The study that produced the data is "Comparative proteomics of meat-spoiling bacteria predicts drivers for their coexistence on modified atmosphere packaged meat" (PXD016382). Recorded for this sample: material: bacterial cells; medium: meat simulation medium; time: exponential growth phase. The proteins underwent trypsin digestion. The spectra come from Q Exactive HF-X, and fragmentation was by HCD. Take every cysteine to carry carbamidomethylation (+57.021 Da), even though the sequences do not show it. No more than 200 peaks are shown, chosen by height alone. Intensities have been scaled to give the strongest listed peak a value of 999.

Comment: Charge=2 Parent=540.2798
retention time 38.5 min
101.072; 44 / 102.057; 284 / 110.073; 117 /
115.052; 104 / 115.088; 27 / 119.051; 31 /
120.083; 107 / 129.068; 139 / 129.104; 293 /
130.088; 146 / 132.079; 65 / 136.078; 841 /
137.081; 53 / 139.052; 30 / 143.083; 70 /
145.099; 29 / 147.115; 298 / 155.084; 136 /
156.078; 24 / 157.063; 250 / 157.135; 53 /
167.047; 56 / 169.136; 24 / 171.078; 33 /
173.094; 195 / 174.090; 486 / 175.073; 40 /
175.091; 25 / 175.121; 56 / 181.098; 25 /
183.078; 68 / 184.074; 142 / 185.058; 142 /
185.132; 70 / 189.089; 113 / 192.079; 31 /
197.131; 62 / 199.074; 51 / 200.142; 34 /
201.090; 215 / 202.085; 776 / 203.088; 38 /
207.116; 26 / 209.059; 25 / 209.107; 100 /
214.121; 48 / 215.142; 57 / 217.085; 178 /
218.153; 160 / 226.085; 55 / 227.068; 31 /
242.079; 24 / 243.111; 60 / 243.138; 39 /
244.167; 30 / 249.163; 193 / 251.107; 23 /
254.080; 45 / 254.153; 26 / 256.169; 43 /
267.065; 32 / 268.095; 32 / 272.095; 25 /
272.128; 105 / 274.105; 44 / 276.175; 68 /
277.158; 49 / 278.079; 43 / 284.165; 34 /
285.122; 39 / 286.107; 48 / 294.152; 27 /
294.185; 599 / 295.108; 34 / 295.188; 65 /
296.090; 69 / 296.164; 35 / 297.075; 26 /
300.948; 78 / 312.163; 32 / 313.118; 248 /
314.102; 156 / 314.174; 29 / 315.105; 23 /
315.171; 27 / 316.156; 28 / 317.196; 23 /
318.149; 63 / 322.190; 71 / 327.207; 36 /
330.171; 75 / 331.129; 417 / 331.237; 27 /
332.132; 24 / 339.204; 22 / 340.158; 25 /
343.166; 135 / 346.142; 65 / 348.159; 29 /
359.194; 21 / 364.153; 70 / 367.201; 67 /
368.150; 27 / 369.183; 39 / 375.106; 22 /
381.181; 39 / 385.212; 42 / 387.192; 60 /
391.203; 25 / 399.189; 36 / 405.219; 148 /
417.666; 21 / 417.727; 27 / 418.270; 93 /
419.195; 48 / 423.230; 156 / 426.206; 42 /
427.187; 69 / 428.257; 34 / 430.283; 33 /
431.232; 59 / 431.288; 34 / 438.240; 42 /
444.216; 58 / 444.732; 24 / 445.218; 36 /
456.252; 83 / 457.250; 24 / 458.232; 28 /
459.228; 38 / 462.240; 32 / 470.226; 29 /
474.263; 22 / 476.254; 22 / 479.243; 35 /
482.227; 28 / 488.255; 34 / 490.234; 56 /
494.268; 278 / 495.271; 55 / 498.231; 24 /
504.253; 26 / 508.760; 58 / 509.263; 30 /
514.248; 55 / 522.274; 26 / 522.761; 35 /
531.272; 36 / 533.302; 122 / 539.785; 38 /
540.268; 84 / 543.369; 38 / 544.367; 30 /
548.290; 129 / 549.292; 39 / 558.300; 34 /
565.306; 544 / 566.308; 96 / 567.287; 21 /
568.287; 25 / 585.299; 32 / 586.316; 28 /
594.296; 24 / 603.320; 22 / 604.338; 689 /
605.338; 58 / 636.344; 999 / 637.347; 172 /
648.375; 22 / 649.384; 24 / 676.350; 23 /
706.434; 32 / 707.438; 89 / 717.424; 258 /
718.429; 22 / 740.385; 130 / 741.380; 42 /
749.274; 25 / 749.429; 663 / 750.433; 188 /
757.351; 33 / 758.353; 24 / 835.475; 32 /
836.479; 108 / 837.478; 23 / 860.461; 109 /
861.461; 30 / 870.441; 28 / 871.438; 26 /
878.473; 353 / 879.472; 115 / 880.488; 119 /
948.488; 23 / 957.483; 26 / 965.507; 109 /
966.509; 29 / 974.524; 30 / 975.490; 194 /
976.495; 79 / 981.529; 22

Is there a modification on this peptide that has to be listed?
None.

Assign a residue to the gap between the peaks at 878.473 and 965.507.
The interval measures 87.034 and matches serine (S), residue mass 87.032.

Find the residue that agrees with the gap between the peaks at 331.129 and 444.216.
The residue matching the gap of 113.087 is leucine or isoleucine (L/I), residue mass 113.084.

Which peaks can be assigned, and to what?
{"147.115": "y1 +K", "294.185": "y2 +F", "423.230": "y3 +E", "494.268": "y4 +A", "565.306": "y5 +A", "636.344": "y6 +A", "749.429": "y7 +L", "878.473": "y8 +E", "965.507": "y9 +S", "202.085": "b2 +NS", "331.129": "b3 +E", "444.216": "b4 +L", "129.104": "y1-H2O", "130.088": "y1-NH3", "276.175": "y2-H2O", "277.158": "y2-NH3", "405.219": "y3-H2O", "476.254": "y4-H2O", "860.461": "y8-H2O", "948.488": "y9-NH3", "184.074": "b2-H2O", "185.058": "b2-NH3", "313.118": "b3-H2O", "314.102": "b3-NH3", "426.206": "b4-H2O", "427.187": "b4-NH3", "498.231": "b5-NH3", "174.090": "a2", "531.272": "parent-H2O++", "115.088": "int. AA-CO", "143.083": "int. AA", "157.135": "int. LA-CO", "185.132": "int. LA", "189.089": "int. SE-CO", "199.074": "int. SE-H2O", "214.121": "int. AAA", "215.142": "int. EL-CO", "217.085": "int. SE", "243.138": "int. EL", "256.169": "int. LAA", "272.128": "int. AAE", "296.164": "int. ELA-H2O", "314.174": "int. ELA", "327.207": "int. LAAA", "330.171": "int. SEL", "343.166": "int. AAAE", "348.159": "int. AEF", "385.212": "int. ELAA", "419.195": "int. AAEF", "102.057": "imm. E", "120.083": "imm. F", "203.088": "b2 M+1", "295.188": "y2 M+1", "315.105": "b3-NH3 M+1", "332.132": "b3 M+1", "445.218": "b4 M+1", "495.271": "y4 M+1", "566.308": "y5 M+1", "637.347": "y6 M+1", "750.433": "y7 M+1", "861.461": "y8-H2O M+1", "879.472": "y8 M+1", "966.509": "y9 M+1"}

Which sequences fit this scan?
1. NSELAAAEFK (confidence 0.99)
Another precursor seems to contribute: EAYIADSIAK (2+, m/z 540.79): b2 201.090, y2 218.153, y3 331.237, b3 364.153, y4 418.270, y5 533.302, y6 604.338, y7 717.424, y8 880.488